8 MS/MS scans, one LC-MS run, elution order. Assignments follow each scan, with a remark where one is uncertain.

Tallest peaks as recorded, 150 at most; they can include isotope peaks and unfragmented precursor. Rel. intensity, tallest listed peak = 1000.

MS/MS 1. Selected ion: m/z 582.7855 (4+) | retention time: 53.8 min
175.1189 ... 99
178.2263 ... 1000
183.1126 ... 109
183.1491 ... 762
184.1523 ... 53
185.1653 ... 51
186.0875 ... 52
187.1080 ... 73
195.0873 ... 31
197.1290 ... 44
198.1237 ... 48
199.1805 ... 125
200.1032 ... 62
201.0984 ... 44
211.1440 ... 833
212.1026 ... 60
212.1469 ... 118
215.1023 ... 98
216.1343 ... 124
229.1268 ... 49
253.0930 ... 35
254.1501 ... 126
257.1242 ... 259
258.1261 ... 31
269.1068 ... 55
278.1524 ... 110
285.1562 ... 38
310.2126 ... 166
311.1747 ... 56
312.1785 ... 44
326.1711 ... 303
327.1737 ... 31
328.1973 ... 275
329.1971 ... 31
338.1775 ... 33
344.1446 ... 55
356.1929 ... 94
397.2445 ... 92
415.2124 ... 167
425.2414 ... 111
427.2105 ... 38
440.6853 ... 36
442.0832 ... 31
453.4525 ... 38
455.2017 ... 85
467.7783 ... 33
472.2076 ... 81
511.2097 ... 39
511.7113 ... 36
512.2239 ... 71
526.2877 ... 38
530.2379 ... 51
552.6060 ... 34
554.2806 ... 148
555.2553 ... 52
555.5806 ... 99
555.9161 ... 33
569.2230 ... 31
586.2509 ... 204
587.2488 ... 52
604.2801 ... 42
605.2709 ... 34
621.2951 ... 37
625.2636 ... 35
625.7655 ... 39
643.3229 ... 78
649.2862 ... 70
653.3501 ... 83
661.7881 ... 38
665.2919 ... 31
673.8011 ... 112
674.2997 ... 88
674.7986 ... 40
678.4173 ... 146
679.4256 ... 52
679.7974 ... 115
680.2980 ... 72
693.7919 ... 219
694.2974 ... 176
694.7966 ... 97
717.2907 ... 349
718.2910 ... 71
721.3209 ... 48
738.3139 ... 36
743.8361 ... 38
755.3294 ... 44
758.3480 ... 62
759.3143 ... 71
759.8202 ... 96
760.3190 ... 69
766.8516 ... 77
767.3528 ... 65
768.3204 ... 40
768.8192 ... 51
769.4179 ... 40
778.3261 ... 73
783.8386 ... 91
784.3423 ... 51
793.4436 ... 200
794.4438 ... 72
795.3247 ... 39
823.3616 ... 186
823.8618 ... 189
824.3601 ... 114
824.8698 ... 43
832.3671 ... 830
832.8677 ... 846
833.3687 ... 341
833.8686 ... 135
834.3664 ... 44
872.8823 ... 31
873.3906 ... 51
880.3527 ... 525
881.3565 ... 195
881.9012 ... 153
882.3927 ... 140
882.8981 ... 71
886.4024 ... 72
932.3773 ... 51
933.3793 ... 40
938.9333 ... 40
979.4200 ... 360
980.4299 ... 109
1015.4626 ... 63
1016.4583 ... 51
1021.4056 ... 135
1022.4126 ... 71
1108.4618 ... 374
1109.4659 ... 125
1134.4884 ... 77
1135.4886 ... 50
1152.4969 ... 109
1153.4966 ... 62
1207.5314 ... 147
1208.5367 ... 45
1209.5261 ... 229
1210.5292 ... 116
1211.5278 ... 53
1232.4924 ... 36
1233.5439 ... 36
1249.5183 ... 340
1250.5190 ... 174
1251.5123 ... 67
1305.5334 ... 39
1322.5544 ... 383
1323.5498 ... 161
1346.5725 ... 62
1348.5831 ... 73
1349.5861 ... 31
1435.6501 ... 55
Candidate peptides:
1. GAAGVPLVPGYHGHEQDIDHMK (prob. 0.99)
What each peak is: 200.1032 b3; 254.1501 int GVP; 257.1242 b4; 258.1261 b4 iso1; 278.1524 y2; 310.2126 int VPL; 328.1973 a5; 329.1971 a5 iso1; 338.1775 b5-18; 344.1446 int DID; 356.1929 b5; 415.2124 y3; 455.2017 int PGYH; 512.2239 y4-18; 530.2379 y4; 555.2553 y14^3+; 605.2709 y10^2+; 643.3229 y5; 649.2862 int PGYHGH; 665.2919 y11-17^2+; 673.8011 y11^2+; 674.2997 y11^2+ iso1; 674.7986 y11^2+ iso2; 755.3294 y12^2+; 758.3480 y6; 783.8386 y13^2+; 784.3423 y13^2+ iso1; 823.3616 y14-18^2+; 823.8618 y14-18^2+ iso1; 824.3601 y14-18^2+ iso2; 832.3671 y14^2+; 832.8677 y14^2+ iso1; 833.3687 y14^2+ iso2; 833.8686 y14^2+ iso3; 873.3906 y15-17^2+; 881.9012 y15^2+; 886.4024 y7; 1015.4626 y8; 1016.4583 y8 iso1; 1134.4884 y9-18; 1135.4886 y9-18 iso1; 1152.4969 y9; 1153.4966 y9 iso1; 1209.5261 y10; 1210.5292 y10 iso1; 1211.5278 y10 iso2; 1346.5725 y11

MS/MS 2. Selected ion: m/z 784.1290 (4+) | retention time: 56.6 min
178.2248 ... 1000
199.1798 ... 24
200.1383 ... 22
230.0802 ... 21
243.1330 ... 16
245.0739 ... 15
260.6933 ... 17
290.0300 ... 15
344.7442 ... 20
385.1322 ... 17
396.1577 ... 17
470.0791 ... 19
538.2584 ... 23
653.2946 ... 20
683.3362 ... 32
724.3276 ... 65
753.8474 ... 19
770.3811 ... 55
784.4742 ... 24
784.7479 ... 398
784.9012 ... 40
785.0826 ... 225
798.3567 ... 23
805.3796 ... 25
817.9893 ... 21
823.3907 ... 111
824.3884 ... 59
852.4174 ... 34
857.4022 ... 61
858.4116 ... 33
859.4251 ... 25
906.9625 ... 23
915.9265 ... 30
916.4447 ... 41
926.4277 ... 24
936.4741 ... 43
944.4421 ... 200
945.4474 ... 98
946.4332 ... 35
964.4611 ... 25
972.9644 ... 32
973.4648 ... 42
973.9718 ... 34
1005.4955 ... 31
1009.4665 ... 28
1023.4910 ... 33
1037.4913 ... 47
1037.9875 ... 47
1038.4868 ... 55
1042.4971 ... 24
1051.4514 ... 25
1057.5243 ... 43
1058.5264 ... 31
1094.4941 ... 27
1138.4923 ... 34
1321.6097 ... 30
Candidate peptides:
1. LEGHTDAVISVSC[+57.0215]HPVQNEISSSGNHLDK at M+3 (prob. 0.99)
What each peak is: 243.1330 b2; 396.1577 int SGNH; 538.2584 b5; 653.2946 b6; 683.3362 y6; 724.3276 b7; 753.8474 b14^2+; 770.3811 y7; 805.3796 b8-18; 823.3907 b8; 824.3884 b8 iso1; 857.4022 y8; 858.4116 y8 iso1; 915.9265 b17^2+; 926.4277 y9-18; 936.4741 b9; 944.4421 y9; 945.4474 y9 iso1; 964.4611 b18-17^2+; 972.9644 b18^2+; 973.4648 b18^2+ iso1; 973.9718 b18^2+ iso2; 1005.4955 b10-18; 1023.4910 b10; 1037.4913 b19^2+; 1037.9875 b19^2+ iso1; 1038.4868 b19^2+ iso2; 1057.5243 y10; 1058.5264 y10 iso1

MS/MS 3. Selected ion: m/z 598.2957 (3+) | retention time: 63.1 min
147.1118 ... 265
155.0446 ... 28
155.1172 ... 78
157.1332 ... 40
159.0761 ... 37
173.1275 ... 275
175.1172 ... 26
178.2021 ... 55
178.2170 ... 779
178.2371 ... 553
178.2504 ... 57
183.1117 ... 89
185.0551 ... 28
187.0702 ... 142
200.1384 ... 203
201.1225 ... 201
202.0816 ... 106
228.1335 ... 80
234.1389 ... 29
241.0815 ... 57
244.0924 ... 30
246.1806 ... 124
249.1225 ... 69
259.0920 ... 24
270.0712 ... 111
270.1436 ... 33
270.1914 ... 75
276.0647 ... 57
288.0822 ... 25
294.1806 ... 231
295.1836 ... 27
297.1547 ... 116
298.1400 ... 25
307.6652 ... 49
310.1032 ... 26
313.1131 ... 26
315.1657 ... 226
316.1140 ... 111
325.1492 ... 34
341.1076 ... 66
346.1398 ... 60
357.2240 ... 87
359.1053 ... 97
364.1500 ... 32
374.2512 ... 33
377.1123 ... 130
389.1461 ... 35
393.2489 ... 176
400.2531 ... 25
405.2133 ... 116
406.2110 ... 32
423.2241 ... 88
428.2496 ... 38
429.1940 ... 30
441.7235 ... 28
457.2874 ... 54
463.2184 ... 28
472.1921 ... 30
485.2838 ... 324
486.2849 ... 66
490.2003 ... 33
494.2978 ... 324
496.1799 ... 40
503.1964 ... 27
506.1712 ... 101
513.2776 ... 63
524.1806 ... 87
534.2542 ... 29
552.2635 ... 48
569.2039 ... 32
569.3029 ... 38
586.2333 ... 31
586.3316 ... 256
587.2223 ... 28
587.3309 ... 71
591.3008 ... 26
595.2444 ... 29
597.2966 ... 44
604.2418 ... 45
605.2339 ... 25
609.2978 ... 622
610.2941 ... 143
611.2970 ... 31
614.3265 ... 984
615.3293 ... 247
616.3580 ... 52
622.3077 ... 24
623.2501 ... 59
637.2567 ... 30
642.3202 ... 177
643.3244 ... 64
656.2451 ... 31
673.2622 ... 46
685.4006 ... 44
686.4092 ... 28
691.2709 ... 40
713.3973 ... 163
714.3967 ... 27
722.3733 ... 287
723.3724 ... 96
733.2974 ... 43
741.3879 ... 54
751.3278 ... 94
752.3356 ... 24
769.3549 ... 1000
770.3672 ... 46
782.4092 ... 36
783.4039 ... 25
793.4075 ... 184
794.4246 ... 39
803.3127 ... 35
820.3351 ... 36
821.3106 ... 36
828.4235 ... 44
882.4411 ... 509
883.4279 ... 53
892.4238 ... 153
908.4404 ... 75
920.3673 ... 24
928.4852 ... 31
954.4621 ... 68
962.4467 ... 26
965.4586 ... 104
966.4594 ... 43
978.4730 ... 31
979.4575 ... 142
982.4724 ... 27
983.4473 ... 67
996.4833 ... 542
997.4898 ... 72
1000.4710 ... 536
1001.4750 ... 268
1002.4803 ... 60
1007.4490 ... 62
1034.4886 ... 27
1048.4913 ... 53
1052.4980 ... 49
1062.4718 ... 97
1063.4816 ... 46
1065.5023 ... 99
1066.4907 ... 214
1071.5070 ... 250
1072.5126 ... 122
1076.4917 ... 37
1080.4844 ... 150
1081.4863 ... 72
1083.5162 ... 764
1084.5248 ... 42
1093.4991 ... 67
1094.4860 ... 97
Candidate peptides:
1. RISQEVS[+27.9949]GDALGEEFK (prob. 0.45)
2. RLSQEVS[+27.9949]GDALGEEFK (prob. 0.45)
What each peak is (best match): 147.1118 y1; 234.1389 b4-18^2+; 244.0924 int GDA; 270.0712 int S[+27.9949]GD-18; 270.1914 b2; 288.0822 int S[+27.9949]GD; 294.1806 y2; 295.1836 y2 iso1; 307.6652 b5^2+; 316.1140 int GEE; 357.2240 b3; 405.2133 y3-18; 423.2241 y3; 457.2874 a4; 485.2838 b4; 486.2849 b4 iso1; 534.2542 y4-18; 552.2635 y4; 586.3316 a5; 587.3309 a5 iso1; 609.2978 y5; 614.3265 b5; 615.3293 b5 iso1; 685.4006 a6; 686.4092 a6 iso1; 713.3973 b6; 714.3967 b6 iso1; 722.3733 y6; 723.3724 y6 iso1; 793.4075 y7; 828.4235 b7; 908.4404 y8; 965.4586 y9; 966.4594 y9 iso1; 982.4724 b9-18; 983.4473 b9-17; 1000.4710 b9; 1001.4750 b9 iso1; 1002.4803 b9 iso2; 1062.4718 y10-18; 1063.4816 y10-18 iso1; 1071.5070 b10; 1072.5126 b10 iso1; 1080.4844 y10; 1081.4863 y10 iso1

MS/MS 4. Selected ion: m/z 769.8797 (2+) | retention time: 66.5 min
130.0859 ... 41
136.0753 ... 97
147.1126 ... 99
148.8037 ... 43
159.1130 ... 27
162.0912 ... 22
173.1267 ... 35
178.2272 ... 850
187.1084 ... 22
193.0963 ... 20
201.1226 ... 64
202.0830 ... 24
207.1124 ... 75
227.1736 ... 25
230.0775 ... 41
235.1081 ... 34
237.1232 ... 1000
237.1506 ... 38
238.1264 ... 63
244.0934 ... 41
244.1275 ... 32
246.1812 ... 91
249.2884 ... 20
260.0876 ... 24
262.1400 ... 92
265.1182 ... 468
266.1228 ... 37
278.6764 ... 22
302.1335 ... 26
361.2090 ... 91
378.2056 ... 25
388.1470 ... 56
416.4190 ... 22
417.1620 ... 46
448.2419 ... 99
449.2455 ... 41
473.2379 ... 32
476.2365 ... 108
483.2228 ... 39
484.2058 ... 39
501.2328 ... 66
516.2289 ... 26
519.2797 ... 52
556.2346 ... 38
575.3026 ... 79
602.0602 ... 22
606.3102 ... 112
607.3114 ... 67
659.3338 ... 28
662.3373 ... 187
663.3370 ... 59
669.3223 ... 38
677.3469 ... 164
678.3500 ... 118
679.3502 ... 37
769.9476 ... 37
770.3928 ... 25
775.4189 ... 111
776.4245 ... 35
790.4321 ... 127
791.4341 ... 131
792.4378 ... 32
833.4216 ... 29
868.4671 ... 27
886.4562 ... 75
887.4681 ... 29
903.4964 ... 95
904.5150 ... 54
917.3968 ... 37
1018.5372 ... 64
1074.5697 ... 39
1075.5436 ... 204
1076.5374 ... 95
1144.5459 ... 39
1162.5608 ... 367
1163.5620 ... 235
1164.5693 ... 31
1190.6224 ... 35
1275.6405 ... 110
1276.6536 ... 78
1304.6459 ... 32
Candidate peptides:
1. FSNDGNLLASASVDK at M+1 (prob. 0.99)
What each peak is: 130.0859 y1-17; 147.1126 y1; 207.1124 a2; 235.1081 b2; 244.1275 y2-18; 262.1400 y2; 361.2090 y3; 448.2419 y4; 449.2455 y4 iso1; 519.2797 y5; 606.3102 y6; 607.3114 y6 iso1; 659.3338 y7-18; 677.3469 y7; 678.3500 y7 iso1; 679.3502 y7 iso2; 790.4321 y8; 791.4341 y8 iso1; 792.4378 y8 iso2

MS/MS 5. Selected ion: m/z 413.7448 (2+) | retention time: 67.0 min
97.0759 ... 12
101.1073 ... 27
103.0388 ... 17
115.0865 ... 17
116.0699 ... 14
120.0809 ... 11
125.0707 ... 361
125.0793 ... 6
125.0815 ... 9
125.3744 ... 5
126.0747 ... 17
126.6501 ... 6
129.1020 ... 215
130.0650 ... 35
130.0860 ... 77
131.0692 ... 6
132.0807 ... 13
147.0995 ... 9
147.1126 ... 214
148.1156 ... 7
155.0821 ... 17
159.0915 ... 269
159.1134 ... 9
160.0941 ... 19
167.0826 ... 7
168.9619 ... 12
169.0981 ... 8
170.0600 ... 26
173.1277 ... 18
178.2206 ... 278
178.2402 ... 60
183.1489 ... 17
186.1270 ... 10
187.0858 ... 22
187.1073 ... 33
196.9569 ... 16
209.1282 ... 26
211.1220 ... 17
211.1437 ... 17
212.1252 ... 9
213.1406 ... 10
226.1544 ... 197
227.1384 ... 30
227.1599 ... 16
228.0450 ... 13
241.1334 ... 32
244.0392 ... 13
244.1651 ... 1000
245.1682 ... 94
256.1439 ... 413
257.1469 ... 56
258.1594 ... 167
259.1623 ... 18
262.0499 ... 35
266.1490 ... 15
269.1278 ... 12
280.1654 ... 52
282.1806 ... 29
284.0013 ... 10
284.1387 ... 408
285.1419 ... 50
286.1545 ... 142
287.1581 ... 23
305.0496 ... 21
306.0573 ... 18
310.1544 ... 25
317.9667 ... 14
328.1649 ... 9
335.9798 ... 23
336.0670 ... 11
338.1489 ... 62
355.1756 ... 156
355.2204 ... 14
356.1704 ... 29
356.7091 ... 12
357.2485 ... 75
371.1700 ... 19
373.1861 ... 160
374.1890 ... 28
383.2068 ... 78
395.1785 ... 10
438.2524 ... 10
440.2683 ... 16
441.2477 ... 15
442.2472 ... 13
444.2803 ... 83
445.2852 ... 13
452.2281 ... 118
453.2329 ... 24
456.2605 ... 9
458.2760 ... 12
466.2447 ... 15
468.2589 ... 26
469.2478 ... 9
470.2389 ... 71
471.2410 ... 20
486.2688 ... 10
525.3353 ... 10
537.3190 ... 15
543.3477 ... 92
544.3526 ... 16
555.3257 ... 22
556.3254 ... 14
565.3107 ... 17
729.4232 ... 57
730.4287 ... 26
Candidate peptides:
1. PWVSLPK (prob. 0.99)
What each peak is: 101.1073 immonium K; 129.1020 y1-18; 130.0860 y1-17; 147.1126 y1; 148.1156 y1 iso1; 159.0915 immonium W; 159.1134 int VS-28; 160.0941 immonium W iso1; 169.0981 int VS-18; 183.1489 int LP-28; 187.1073 int VS; 211.1437 int LP; 226.1544 y2-18; 227.1384 y2-17; 227.1599 y2-18 iso1; 244.1651 y2; 245.1682 y2 iso1; 256.1439 a2; 257.1469 a2 iso1; 258.1594 int WV-28; 259.1623 int WV-28 iso1; 284.1387 b2; 285.1419 b2 iso1; 286.1545 int WV; 287.1581 int WV iso1; 355.1756 int WVS-18; 357.2485 y3; 373.1861 int WVS; 374.1890 int WVS iso1; 383.2068 b3; 442.2472 a4; 444.2803 y4; 445.2852 y4 iso1; 452.2281 b4-18; 453.2329 b4-18 iso1; 470.2389 b4; 471.2410 b4 iso1; 486.2688 int WVSL; 525.3353 y5-18; 543.3477 y5; 544.3526 y5 iso1; 565.3107 b5-18; 729.4232 y6; 730.4287 y6 iso1

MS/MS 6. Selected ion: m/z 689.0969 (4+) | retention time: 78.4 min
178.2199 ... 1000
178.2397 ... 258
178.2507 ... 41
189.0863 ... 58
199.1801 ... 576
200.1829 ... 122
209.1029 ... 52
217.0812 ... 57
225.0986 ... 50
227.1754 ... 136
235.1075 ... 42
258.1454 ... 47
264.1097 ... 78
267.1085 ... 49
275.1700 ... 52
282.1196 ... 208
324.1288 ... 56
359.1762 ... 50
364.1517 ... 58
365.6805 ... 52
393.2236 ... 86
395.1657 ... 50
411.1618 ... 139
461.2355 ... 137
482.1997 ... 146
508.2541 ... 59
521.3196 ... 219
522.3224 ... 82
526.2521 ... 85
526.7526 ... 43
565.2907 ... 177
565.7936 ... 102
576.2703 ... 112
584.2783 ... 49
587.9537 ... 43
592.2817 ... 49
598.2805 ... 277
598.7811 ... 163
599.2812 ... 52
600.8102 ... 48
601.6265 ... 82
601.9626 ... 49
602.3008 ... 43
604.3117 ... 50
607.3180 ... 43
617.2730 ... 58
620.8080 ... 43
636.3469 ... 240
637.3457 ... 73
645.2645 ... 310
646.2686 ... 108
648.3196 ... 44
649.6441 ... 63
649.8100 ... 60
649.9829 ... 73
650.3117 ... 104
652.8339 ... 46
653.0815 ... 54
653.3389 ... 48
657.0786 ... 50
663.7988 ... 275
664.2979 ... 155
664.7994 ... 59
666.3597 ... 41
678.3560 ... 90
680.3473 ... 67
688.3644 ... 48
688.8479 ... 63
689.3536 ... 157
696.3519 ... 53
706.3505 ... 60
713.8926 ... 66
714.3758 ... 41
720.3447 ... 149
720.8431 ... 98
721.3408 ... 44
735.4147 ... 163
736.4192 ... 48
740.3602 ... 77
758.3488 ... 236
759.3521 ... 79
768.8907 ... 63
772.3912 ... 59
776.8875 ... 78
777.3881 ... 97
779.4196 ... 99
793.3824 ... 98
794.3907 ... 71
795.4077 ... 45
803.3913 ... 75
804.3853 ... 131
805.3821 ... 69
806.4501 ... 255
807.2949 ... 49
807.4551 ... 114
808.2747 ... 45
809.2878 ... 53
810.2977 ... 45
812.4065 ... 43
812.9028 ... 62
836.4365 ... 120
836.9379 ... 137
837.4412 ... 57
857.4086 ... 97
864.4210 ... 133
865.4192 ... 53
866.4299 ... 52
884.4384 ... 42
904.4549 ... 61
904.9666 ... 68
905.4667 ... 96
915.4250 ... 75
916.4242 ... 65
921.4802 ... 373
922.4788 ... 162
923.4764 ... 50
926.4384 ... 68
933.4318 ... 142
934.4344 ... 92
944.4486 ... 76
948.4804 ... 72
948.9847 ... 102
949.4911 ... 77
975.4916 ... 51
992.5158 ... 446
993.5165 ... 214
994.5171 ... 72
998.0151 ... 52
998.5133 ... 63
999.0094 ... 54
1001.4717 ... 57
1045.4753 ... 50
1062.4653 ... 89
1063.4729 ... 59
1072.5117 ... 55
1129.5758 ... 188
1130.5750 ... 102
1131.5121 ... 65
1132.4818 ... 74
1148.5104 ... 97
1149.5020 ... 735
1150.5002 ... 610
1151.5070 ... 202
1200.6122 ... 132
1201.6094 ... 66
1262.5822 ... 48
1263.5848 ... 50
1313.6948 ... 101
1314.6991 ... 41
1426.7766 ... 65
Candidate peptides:
1. SGHEAYIVSHNMLLAHADAVDAFRK at M+1 (prob. 0.99)
What each peak is: 199.1801 int LL-28; 200.1829 int LL-28 iso1; 209.1029 int AH; 225.0986 int SH; 227.1754 int LL; 235.1075 int AY; 264.1097 b3-18; 267.1085 int HE; 282.1196 b3; 324.1288 int GHE; 359.1762 int NML; 364.1517 int EAY; 393.2236 int LAHA; 395.1657 int GHEA; 411.1618 b4; 482.1997 b5; 521.3196 y4; 522.3224 y4 iso1; 565.2907 y10^2+; 565.7936 y10^2+ iso1; 598.2805 b11^2+; 598.7811 b11^2+ iso1; 599.2812 b11^2+ iso2; 600.8102 y11^2+; 636.3469 y5; 637.3457 y5 iso1; 645.2645 b6; 646.2686 b6 iso1; 649.6441 b18^3+; 649.9829 b18^3+ iso1; 650.3117 b18^3+ iso2; 652.8339 y23^4+; 653.0815 y23^4+ iso1; 663.7988 b12^2+; 664.2979 b12^2+ iso1; 664.7994 b12^2+ iso2; 688.8479 parent^4+; 706.3505 b20^3+; 713.8926 y13^2+; 720.3447 b13^2+; 720.8431 b13^2+ iso1; 721.3408 b13^2+ iso2; 735.4147 y6; 736.4192 y6 iso1; 758.3488 b7; 759.3521 b7 iso1; 776.8875 b14^2+; 777.3881 b14^2+ iso1; 779.4196 y14^2+; 803.3913 b15-18^2+; 806.4501 y7; 807.4551 y7 iso1; 812.4065 b15^2+; 812.9028 b15^2+ iso1; 836.4365 y15^2+; 836.9379 y15^2+ iso1; 837.4412 y15^2+ iso2; 857.4086 b8; 904.4549 y8-17; 921.4802 y8; 922.4788 y8 iso1; 923.4764 y8 iso2; 926.4384 b9-18; 944.4486 b9; 948.4804 y17^2+; 948.9847 y17^2+ iso1; 949.4911 y17^2+ iso2; 975.4916 y9-17; 992.5158 y9; 993.5165 y9 iso1; 994.5171 y9 iso2; 998.0151 y18^2+; 998.5133 y18^2+ iso1; 999.0094 y18^2+ iso2; 1129.5758 y10; 1130.5750 y10 iso1; 1200.6122 y11; 1201.6094 y11 iso1; 1313.6948 y12; 1314.6991 y12 iso1; 1426.7766 y13

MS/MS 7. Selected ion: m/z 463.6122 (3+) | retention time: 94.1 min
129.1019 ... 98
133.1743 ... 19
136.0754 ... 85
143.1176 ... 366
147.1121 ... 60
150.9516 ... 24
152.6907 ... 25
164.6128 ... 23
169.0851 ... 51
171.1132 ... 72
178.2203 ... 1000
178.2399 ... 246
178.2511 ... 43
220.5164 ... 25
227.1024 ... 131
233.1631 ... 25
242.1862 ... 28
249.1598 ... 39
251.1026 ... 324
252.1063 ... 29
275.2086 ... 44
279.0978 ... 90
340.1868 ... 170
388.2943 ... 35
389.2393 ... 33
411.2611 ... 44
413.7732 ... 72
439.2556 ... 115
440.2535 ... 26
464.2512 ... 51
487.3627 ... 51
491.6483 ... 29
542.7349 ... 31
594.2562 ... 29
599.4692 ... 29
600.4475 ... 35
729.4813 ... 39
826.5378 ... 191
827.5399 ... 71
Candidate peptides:
1. GLDYIPEIVLKK at M+1 (prob. 0.99)
What each peak is: 129.1019 y1-18; 136.0754 immonium Y; 143.1176 a2; 147.1121 y1; 171.1132 b2; 275.2086 y2; 340.1868 int IPE; 388.2943 y3; 413.7732 y7^2+; 439.2556 int PEIV; 487.3627 y4; 600.4475 y5; 729.4813 y6; 826.5378 y7; 827.5399 y7 iso1

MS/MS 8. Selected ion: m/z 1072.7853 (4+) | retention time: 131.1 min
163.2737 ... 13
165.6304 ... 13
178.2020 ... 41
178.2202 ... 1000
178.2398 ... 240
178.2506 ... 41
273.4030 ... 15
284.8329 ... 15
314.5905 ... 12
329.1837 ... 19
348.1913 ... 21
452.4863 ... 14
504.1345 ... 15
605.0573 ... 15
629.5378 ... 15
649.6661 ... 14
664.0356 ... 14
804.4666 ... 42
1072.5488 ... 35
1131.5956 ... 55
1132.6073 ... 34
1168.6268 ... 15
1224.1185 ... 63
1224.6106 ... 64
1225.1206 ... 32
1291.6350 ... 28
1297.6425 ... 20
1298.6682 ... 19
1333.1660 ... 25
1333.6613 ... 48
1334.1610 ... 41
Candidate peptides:
1. YAVLGAPDSRPDLLLIGHQDDAEFALAM[+15.9949]C[+57.0215]PTEPFVLSGGK at M+1 (prob. 0.60)
2. another sequence or form (prob. 0.40)
What each peak is: 348.1913 y4; 804.4666 y8; 1131.5956 y11; 1132.6073 y11 iso1; 1224.1185 b23^2+; 1224.6106 b23^2+ iso1; 1225.1206 b23^2+ iso2; 1291.6350 y12; 1297.6425 b24^2+; 1333.1660 b25^2+; 1333.6613 b25^2+ iso1; 1334.1610 b25^2+ iso2

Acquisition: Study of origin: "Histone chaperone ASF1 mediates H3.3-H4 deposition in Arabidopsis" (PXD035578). Species of origin: Arabidopsis thaliana. The study asks whether the Arabidopsis histone chaperone ASF1 works with the HIRA (H3.3) or CAF-1 (H3.1) deposition pathway. Immunoprecipitation-mass spectrometry of tagged ASF1A and ASF1B from inflorescences identified interacting proteins, alongside genetic, chromatin and transcriptomic analyses of asf1 mutants. Conditions of this sample: strain: Col-0; method: IP-MS, 140 min gradient, Orbitrap. Peptides were generated by digestion with trypsin. Peptide fragmentation: HCD.